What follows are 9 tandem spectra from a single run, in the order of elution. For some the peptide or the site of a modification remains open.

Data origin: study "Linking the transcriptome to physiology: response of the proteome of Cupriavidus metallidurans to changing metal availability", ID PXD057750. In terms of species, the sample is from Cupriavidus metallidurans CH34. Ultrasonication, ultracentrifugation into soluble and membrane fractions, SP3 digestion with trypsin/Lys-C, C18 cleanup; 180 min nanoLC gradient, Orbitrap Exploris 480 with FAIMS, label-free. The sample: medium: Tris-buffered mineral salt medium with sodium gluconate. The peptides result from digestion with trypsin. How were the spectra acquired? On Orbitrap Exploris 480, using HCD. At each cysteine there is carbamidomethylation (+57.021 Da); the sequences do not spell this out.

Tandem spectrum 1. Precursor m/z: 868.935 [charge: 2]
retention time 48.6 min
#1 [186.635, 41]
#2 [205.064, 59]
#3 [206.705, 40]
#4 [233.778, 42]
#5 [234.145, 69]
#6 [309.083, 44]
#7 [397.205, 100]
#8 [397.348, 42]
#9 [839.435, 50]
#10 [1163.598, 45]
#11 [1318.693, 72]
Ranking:
* M(+15.99)GTIGTHAINQSLYSK (probable, 90%)
PTMs: oxidation on M1
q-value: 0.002
Assigned peaks: b2 = 205.064, y2 = 234.145, y3 = 397.205, y7 = 839.435, y12 = 1318.693

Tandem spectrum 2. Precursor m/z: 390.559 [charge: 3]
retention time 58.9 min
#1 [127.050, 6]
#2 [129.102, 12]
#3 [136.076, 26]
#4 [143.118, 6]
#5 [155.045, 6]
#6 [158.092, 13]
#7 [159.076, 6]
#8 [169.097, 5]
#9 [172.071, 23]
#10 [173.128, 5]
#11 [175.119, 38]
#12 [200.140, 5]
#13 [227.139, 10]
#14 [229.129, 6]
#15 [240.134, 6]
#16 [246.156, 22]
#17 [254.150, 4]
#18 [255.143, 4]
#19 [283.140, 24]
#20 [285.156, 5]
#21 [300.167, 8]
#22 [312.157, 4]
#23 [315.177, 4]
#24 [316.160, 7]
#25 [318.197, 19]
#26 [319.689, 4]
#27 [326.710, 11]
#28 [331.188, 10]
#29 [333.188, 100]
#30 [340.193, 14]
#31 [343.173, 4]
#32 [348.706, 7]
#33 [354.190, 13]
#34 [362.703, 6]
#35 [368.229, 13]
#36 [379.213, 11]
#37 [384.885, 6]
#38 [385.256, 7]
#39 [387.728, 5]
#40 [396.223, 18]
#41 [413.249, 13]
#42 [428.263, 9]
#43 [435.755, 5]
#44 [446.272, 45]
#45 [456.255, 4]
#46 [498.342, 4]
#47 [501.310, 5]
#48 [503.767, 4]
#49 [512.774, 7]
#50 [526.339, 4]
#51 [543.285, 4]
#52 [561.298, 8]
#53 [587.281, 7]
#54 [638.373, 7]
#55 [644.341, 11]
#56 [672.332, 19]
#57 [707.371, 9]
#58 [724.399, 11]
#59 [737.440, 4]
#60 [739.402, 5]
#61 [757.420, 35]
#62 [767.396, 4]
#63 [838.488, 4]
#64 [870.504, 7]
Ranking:
* KGNLLT(-18.01)DLSAR (probable, 85%)
PTMs: dehydration on T6
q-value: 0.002
Assigned peaks: y1-NH3 = 158.092, SA internal = 159.076, b2-NH3 = 169.097, GN internal = 172.071, y1 = 175.119, y2-NH3 = 229.129, y2 = 246.156, b3-NH3 = 283.140, GNL internal = 285.156, b3 = 300.167, LT(-18.01)D internal = 312.157, y3-H2O = 315.177, y3-NH3 = 316.160, y3 = 333.188, b7-NH3++ = 354.190, b7++ = 362.703, y7++ = 379.213, precursor-NH3+++ = 384.885, a4 = 385.256, b4-NH3 = 396.223, b4 = 413.249, y4-H2O = 428.263, y8++ = 435.755, y4 = 446.272, a5 = 498.342, y10-NH3++ = 512.774, b5 = 526.339, y5-H2O = 543.285, y5 = 561.298, y6 = 644.341, b7-NH3 = 707.371, b7 = 724.399, y7-H2O = 739.402, y7 = 757.420, y8 = 870.504

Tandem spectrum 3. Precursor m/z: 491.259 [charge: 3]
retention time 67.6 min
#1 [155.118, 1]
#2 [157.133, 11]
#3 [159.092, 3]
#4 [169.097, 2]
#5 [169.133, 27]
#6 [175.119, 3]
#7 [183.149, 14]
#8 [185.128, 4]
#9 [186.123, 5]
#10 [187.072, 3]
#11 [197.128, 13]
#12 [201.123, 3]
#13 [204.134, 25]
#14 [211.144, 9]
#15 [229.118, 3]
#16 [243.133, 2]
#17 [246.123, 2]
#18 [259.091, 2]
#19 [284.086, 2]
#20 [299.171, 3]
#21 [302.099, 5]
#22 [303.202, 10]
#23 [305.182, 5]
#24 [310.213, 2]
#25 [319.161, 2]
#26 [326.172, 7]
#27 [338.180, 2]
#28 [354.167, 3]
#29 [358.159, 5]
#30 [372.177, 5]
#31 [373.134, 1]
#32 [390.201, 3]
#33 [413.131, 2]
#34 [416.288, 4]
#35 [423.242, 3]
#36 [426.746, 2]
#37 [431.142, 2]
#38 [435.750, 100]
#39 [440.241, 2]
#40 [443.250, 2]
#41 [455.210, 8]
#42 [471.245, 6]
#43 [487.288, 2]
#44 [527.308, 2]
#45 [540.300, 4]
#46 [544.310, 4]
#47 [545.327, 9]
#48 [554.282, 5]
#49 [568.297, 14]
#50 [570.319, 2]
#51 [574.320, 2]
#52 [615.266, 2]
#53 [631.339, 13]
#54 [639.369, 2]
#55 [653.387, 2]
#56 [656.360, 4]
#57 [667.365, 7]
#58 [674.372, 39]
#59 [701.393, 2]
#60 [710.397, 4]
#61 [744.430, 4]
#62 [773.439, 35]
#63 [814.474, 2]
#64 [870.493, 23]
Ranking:
* ALEDGEIISGT(-18.01)VTGK (outside chance, 35%)
Assigned peaks: a2 = 157.133, b2 = 185.128, y2-H2O = 186.123, y2 = 204.134, y3 = 305.182, y5 = 487.288, y6 = 544.310, b6 = 615.266, y7 = 631.339, y8 = 744.430

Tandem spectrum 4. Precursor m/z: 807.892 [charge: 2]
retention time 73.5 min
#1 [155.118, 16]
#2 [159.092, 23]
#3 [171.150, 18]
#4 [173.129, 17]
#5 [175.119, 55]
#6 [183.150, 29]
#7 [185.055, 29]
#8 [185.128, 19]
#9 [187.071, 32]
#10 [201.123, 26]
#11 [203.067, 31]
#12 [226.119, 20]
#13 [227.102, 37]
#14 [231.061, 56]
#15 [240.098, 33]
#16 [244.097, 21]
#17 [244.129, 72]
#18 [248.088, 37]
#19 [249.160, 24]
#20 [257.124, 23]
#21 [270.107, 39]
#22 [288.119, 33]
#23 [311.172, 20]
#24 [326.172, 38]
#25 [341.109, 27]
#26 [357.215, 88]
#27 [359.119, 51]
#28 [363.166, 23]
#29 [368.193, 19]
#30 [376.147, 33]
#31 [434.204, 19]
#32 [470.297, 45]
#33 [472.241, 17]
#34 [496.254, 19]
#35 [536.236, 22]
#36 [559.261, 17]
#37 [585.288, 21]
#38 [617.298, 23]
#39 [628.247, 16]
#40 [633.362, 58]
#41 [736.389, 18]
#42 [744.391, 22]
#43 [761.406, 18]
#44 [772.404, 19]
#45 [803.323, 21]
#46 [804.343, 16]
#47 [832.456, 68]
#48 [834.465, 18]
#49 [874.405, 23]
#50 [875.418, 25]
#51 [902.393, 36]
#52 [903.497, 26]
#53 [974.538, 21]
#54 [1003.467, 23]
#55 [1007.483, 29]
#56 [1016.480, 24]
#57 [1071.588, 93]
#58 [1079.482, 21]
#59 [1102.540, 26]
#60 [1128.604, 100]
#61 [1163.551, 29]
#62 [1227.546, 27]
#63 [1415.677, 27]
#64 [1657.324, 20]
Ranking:
* DDQQGPAAAQYIIN(-17.03)K (favoured, 75%)
Assigned peaks: a2 = 203.067, y2-H2O = 226.119, y2-NH3 = 227.102, b2 = 231.061, y2 = 244.129, QQ internal = 257.124, PAAA internal = 311.172, b3-H2O = 341.109, y3 = 357.215, b3 = 359.119, AQY internal = 363.166, AAQY internal = 434.204, y4 = 470.297, y5 = 633.362, y6-NH3 = 744.391, y7 = 832.456, y8 = 903.497, y9 = 974.538, y10 = 1071.588, y11 = 1128.604

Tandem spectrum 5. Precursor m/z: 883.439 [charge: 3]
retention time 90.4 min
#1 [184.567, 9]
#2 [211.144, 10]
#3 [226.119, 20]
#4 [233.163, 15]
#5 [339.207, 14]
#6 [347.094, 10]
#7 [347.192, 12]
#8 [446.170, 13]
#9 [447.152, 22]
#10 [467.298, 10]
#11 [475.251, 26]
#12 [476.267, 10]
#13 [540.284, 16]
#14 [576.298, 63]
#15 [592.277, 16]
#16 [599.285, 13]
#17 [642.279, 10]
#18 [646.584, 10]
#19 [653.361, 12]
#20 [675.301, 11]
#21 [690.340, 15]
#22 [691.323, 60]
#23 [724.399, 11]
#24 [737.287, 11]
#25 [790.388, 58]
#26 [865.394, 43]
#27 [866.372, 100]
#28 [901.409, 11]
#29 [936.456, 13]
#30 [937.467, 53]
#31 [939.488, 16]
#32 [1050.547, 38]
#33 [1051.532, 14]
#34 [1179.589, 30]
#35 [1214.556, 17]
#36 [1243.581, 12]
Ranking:
* GEKPGAIASQTSDNLELFVN(+0.98)TGAAEK (probable, 90%)
PTMs: deamidation on N20
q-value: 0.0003
Assigned peaks: b5-H2O++ = 226.119, y3 = 347.192, y5 = 475.251, y6 = 576.298, b7 = 653.361, y7 = 691.323, b8 = 724.399, y8 = 790.388, y9 = 937.467, b10 = 939.488, y10 = 1050.547, y11 = 1179.589

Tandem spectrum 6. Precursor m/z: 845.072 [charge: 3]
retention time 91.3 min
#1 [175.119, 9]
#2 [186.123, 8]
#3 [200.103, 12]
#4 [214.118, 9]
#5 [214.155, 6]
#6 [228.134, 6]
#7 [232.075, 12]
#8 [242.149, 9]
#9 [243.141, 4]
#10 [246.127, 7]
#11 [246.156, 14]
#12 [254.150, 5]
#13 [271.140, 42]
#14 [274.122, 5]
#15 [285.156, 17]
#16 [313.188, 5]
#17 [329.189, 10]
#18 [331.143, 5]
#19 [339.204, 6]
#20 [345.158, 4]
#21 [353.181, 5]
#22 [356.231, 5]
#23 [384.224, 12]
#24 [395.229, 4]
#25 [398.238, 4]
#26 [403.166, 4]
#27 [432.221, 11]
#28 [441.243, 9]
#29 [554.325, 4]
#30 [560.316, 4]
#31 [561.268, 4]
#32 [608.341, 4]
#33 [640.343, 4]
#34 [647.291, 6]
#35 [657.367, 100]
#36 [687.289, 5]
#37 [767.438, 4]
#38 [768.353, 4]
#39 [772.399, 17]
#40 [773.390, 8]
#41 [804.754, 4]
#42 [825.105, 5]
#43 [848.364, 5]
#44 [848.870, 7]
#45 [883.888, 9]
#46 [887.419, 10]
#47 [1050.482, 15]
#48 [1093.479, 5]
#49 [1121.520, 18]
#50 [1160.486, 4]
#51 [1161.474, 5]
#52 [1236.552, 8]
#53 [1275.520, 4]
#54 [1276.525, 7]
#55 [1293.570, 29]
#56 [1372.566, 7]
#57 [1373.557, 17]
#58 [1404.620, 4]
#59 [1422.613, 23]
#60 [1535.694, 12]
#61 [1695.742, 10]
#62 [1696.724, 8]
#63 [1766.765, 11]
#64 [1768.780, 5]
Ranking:
* AAQLGLNVACLEGN(+0.98)AYDDPKGEAR (secure, 99%)
PTMs: deamidation on N14
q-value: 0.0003
Assigned peaks: y1 = 175.119, KG internal = 186.123, AQ internal = 200.103, NV internal = 214.118, QL-CO internal = 214.155, LN internal = 228.134, AC internal = 232.075, QL internal = 242.149, a3 = 243.141, CL-CO internal = 246.127, y2 = 246.156, b3 = 271.140, CL internal = 274.122, GLN internal = 285.156, AQL internal = 313.188, y6++ = 329.189, VAC internal = 331.143, ACL internal = 345.158, a4 = 356.231, b4 = 384.224, LGLN internal = 398.238, CLE internal = 403.166, y4 = 432.221, b5 = 441.243, b6 = 554.325, y5 = 560.316, y10++ = 561.268, y6-NH3 = 640.343, y12++ = 647.291, y6 = 657.367, b8 = 767.438, y14++ = 768.353, y7 = 772.399, y15++ = 848.364, y15++ M+1 = 848.870, y16++ = 883.888, y8 = 887.419, y9 = 1050.482, y10 = 1121.520, y11 = 1236.552, y12-NH3 = 1276.525, y12 = 1293.570, y13-H2O = 1404.620, y13 = 1422.613, y14 = 1535.694, y15 = 1695.742, y16 = 1766.765

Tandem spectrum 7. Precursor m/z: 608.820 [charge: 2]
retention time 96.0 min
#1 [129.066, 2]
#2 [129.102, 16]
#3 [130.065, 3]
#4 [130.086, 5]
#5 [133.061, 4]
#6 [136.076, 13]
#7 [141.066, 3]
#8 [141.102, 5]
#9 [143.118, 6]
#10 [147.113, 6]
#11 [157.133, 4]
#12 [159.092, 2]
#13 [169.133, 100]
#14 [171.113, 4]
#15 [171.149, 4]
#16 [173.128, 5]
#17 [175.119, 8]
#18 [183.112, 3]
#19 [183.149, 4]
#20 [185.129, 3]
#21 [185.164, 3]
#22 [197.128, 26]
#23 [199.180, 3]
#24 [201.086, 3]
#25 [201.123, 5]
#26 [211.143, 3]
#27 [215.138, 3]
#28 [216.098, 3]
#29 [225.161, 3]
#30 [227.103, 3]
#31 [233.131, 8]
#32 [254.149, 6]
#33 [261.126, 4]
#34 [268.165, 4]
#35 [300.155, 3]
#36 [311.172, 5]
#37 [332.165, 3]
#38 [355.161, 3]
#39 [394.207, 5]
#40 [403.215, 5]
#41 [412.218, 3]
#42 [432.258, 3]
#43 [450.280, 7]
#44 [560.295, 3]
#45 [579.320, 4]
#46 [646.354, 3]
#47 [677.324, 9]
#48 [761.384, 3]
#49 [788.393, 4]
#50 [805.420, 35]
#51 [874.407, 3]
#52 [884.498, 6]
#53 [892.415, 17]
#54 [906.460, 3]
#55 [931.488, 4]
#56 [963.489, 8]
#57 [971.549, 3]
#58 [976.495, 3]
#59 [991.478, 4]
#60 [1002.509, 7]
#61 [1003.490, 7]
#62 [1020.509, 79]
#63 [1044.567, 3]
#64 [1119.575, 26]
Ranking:
* PVGGTPEEFRK (secure, 99%)
PTMs: none
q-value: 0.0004
Assigned peaks: y1-H2O = 129.102, y1-NH3 = 130.086, y1 = 147.113, a2 = 169.133, b2 = 197.128, GGT internal = 216.098, PE internal = 227.103, b3 = 254.149, b4 = 311.172, b5-H2O = 394.207, y6++ = 403.215, b5 = 412.218, y3 = 450.280, y10++ = 560.295, y4 = 579.320, y6-NH3 = 788.393, y6 = 805.420, y7 = 906.460, y8 = 963.489, y9-H2O = 1002.509, y9-NH3 = 1003.490, y9 = 1020.509, y10 = 1119.575

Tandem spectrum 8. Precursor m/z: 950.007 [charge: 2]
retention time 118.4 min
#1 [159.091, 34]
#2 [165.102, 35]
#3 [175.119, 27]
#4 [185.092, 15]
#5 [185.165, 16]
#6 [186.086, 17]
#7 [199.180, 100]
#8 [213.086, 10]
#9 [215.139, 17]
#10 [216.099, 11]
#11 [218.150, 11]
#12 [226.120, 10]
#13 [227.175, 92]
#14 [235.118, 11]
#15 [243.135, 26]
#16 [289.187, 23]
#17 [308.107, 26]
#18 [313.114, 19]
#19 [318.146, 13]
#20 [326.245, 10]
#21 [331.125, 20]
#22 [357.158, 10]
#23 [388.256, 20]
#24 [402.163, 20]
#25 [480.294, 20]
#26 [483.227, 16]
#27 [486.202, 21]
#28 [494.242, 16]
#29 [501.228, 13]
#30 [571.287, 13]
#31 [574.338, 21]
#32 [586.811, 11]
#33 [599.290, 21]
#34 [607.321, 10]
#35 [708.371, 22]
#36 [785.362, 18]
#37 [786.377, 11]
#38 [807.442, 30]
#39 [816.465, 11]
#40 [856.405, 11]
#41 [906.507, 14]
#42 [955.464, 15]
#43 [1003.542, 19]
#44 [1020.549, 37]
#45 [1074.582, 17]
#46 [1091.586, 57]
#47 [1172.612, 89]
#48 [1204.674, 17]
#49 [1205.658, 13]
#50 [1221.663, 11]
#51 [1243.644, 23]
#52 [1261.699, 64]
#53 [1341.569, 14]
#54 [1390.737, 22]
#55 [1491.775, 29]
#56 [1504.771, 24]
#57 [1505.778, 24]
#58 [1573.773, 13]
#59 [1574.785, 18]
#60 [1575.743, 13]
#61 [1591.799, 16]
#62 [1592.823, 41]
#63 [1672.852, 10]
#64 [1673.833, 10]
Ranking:
* IIVN(+0.98)SQAPMQELWVAAK (probable, 85%)
* IIVNSQ(+0.98)APMQELWVAAK (outside chance, 5%)
PTMs: deamidation on N4
Assigned peaks (best match): imm(W) = 159.091, a2 = 199.180, y2 = 218.150, b2 = 227.175, y3 = 289.187, N(+0.98)SQ-H2O internal = 313.114, b3 = 326.245, N(+0.98)SQ internal = 331.125, PMQ internal = 357.158, y4 = 388.256, N(+0.98)SQA internal = 402.163, PMQE internal = 486.202, y5 = 574.338, y10++ = 586.811, PMQEL internal = 599.290, PMQELW internal = 785.362, y7 = 816.465, y10 = 1172.612, y11 = 1243.644, y14 = 1573.773, y14 M+1 = 1574.785, b14-H2O = 1592.823, y15 = 1672.852

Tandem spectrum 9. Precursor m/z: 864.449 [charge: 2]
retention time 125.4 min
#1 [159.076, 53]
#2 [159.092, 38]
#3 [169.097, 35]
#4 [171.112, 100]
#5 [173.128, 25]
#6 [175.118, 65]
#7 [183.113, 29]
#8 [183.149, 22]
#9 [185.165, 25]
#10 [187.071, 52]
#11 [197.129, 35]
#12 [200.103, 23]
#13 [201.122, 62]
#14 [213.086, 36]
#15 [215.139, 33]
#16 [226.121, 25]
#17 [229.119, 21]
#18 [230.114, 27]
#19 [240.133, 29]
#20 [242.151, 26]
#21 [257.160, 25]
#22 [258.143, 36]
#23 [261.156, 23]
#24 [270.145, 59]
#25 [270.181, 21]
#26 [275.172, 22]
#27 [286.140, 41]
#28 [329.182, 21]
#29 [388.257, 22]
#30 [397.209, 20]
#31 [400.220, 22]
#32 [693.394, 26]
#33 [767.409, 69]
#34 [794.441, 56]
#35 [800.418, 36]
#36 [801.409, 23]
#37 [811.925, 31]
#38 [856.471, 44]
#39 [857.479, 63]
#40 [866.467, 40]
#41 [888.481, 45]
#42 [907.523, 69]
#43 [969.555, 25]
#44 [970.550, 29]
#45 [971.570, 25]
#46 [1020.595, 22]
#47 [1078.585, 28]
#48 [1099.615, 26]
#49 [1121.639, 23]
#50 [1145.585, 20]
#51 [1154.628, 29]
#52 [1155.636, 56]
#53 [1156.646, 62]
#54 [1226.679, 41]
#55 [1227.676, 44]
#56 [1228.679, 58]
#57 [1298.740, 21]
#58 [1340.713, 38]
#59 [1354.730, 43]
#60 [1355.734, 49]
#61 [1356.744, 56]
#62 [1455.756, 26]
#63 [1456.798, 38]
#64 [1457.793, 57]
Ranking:
* DAFGN(+0.98)TTILTFSAIQK (favoured, 75%)
* DAFGNTTILTFSAIQK selected as M+1 (outside chance, 15%)
The 1 Da shift has two readings: isotope or deamidation.
Assigned peaks (best match): a2 = 159.076, b2 = 187.071, y2-H2O = 257.160, y2-NH3 = 258.143, y2 = 275.172, y3 = 388.257, y6 = 693.394, y7 = 794.441, y8 = 907.523